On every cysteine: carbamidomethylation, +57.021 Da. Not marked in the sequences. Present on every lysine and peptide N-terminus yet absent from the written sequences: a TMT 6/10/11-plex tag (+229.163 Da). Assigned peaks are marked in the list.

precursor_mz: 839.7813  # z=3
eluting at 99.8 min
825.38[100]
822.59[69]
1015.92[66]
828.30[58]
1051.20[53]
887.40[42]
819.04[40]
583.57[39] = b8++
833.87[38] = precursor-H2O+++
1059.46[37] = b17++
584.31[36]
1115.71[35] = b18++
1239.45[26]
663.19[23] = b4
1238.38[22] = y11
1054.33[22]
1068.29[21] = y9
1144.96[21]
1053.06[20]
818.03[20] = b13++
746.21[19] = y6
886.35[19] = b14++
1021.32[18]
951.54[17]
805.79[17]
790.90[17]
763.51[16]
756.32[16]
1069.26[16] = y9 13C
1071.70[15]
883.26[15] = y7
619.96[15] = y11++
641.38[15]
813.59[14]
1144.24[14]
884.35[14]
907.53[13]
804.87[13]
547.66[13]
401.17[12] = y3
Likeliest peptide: SFAQFENILGINAHTEDLLR
Conf.: 80%
Neutral mass: 2516.322 Da

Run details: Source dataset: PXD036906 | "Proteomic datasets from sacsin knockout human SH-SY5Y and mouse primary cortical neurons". The analysed material came from Mus musculus. Digestion enzyme: trypsin. Which fragmentation method? CID. The fragment scans are low resolution (about ±0.5 m/z).